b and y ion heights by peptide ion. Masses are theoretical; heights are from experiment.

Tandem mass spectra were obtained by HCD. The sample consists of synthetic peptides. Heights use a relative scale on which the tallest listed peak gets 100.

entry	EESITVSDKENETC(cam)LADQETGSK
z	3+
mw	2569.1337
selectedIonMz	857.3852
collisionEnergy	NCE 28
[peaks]
  147.1128; 7 "y1"
  234.1448; 7 "y2"
  259.0925; 20 "b2"
  291.1663; 15 "y3"
  346.1245; 78 "b3"
  392.2140; 24 "y4"
  459.2086; 14 "b4"
  521.2566; 13 "y5"
  554.7506; 11 "y10++"
  560.2562; 10 "b5"
  605.2744; 5 "y11++"
  616.7857; 4 "b11++"
  649.3151; 32 "y6"
  659.3246; 9 "b6"
  681.3070; 6 "b12++"
  731.8308; 3 "b13++"
  764.3421; 63 "y7"
  835.3792; 100 "y8"
  855.3860; 14 "y15++"
  912.8995; 21 "y16++"
  948.4633; 49 "y9"
  956.4155; 57 "y17++"
  1005.9496; 37 "y18++"
  1056.4735; 90 "y19++"
  1108.4939; 34 "y10"
  1113.0155; 38 "y20++"
  1118.5211; 5 "b10"
  1169.0054; 8 "b21++"
  1209.5416; 25 "y11"
  1232.5641; 6 "b11"
  1361.6067; 8 "b12"
  1452.6271; 8 "y13"
  1462.6544; 5 "b13"
END

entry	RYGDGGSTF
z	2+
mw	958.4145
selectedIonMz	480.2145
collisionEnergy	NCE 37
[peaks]
  166.0863; 88 "y1"
  246.6137; 1 "b4++"
  267.1339; 17 "y2"
  275.1244; 1 "b5++"
  303.6352; 1 "b6++"
  320.1717; 5 "b2"
  347.1512; 1 "b7++"
  377.1932; 8 "b3"
  492.2201; 100 "b4"
  549.2416; 19 "b5"
  606.2631; 45 "b6"
  693.2951; 22 "b7"
  794.3428; 10 "b8"
END

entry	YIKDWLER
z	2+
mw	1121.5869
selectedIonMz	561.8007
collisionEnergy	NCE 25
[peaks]
  175.1190; 8 "y1"
  277.1547; 21 "b2"
  304.1616; 4 "y2"
  405.2496; 2 "b3"
  417.2456; 6 "y3"
  423.7271; 100 "y6++"
  480.2691; 22 "y7++"
  520.2766; 9 "b4"
  603.3250; 21 "y4"
  706.3559; 2 "b5"
  718.3519; 42 "y5"
  819.4399; 1 "b6"
  846.4468; 69 "y6"
  948.4825; 2 "b7"
  959.5309; 3 "y7"
END

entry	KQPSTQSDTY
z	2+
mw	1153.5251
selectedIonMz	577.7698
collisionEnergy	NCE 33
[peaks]
  182.0812; 100 "y1"
  257.1608; 31 "b2"
  283.1288; 60 "y2"
  335.6796; 3 "b6++"
  354.2136; 3 "b3"
  379.1956; 2 "b7++"
  398.1558; 1 "y3"
  436.7090; 1 "b8++"
  441.2456; 7 "b4"
  485.1878; 2 "y4"
  487.2329; 11 "b9++"
  542.2933; 10 "b5"
  613.2464; 3 "y5"
  670.3519; 17 "b6"
  714.2941; 3 "y6"
  757.3839; 12 "b7"
  801.3261; 1 "y7"
  872.4108; 62 "b8"
  898.3788; 25 "y8"
  973.4585; 28 "b9"
END

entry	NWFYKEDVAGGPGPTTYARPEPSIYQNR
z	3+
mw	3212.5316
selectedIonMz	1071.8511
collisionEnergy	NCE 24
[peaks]
  175.1190; 2 "y1"
  301.1295; 13 "b2"
  448.1979; 20 "b3"
  611.2612; 6 "b4"
  747.3784; 4 "y12++"
  868.3988; 7 "b6"
  877.4526; 4 "y7"
  973.9896; 15 "y17++"
  983.4258; 7 "b7"
  1002.5003; 9 "y18++"
  1031.0111; 25 "y19++"
  1066.5297; 100 "y20++"
  1103.5480; 4 "y9"
  1116.0638; 12 "y21++"
  1153.5312; 7 "b9"
  1173.5773; 8 "y22++"
  1238.0986; 16 "y23++"
  1267.5742; 3 "b11"
  1302.1461; 5 "y24++"
  1383.6777; 9 "y25++"
END

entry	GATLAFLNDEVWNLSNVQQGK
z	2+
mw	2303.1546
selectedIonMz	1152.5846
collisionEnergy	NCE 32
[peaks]
  129.0659; 2 "b2"
  147.1128; 3 "y1"
  204.1343; 32 "y2"
  230.1135; 43 "b3"
  332.1928; 52 "y3"
  343.1976; 22 "b4"
  414.2347; 38 "b5"
  460.2514; 62 "y4"
  559.3198; 39 "y5"
  561.3031; 29 "b6"
  673.3628; 44 "y6"
  674.3872; 20 "b7"
  760.3948; 100 "y7"
  873.4789; 47 "y8"
  903.4570; 2 "b9"
  987.5218; 70 "y9"
  1032.4996; 5 "b10"
  1131.5681; 3 "b11"
  1173.6011; 90 "y10"
  1272.6696; 25 "y11"
  1401.7122; 14 "y12"
  1516.7390; 12 "y13"
  1630.7820; 24 "y14"
  1631.8064; 24 "b15"
  1743.8661; 11 "y15"
  1890.9344; 5 "y16"
END

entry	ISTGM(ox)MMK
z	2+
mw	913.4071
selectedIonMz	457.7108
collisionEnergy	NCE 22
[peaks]
  147.1128; 5 "y1"
  201.1234; 40 "b2"
  278.1533; 2 "y2"
  357.6528; 9 "y6++"
  401.1688; 4 "y7++"
  409.1938; 2 "y3"
  556.2292; 2 "y4"
  613.2506; 18 "y5"
  714.2983; 92 "y6"
  768.3089; 1 "b7"
  801.3303; 100 "y7"
END

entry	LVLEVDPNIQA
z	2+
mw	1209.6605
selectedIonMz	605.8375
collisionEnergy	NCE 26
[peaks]
  213.1598; 47 "b2"
  218.1135; 42 "y2"
  326.2438; 20 "b3"
  455.2864; 24 "b4"
  669.3818; 31 "b6"
  880.4775; 100 "b8"
  993.5615; 54 "b9"
END